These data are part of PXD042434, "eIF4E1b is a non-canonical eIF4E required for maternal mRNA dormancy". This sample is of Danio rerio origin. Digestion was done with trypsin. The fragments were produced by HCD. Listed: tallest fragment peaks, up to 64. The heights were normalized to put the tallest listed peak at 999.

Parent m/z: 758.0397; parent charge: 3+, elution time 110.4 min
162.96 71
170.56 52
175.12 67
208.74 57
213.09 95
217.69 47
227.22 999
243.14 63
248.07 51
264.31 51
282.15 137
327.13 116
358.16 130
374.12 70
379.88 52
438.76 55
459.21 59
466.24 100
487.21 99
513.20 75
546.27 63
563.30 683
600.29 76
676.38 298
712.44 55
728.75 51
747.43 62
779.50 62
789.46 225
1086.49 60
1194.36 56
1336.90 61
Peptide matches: {"LEDELEELDPDNALLPAGYR": "99%"}
PTMs: none | Monoisotopic mass: 2271.0907 Da | Intensity explained: 56% | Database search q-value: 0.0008 | Species: Danio rerio | Measured neutral mass: 2271.097 Da | Residues whose order the peaks leave open: L1-E2, E6-D9, P10-A13, A17-Y19
Peak identities: 563.30 [y5+] | 676.38 [y6+] | 789.46 [y7+] | 282.15 [y5++] | 358.16 [b3+] | 327.13 [int. PDN] | 466.24 [y4+] | 487.21 [b4+] | 213.09 [int. DP] | 600.29 [b5+] | 374.12 [int. EDE] | 175.12 [y1+] | 546.27 [y5-NH3+] | 243.14 [b2+] | 1086.49 [b9+] | 459.21 [a4+]